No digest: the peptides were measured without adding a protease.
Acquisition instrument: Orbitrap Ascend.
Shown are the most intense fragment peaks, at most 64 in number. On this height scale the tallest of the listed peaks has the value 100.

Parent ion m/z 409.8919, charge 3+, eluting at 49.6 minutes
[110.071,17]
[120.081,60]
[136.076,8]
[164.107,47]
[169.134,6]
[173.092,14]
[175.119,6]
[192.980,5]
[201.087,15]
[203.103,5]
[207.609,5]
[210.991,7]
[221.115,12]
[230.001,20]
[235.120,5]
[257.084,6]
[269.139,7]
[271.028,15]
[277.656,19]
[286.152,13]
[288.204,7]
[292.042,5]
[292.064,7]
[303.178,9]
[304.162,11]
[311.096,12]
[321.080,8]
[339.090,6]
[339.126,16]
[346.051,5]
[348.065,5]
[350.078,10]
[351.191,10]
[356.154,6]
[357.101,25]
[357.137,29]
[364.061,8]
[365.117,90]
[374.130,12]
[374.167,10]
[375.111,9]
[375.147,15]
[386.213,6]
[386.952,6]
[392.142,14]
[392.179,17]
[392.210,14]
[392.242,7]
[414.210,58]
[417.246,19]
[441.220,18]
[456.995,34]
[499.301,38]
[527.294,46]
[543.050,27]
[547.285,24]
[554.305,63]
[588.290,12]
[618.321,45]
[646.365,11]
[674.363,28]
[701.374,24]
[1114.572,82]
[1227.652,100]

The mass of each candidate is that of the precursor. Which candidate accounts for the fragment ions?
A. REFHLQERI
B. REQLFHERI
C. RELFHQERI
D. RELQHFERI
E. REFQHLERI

B
Ion types: b and y; matched: 3 for A, 11 for B, 3 for C, 6 for D and 3 for E.

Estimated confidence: very strong
Assignments: 110.071 imm H, 120.081 imm F, 207.609 b3 2+, 277.656 y4 2+, 286.152 b2, 288.204 y2, 351.191 y5 2+, 386.213 a3, 414.210 b3, 417.246 y3, 499.301 a4, 527.294 b4, 554.305 y4, 646.365 a5, 674.363 b5, 701.374 y5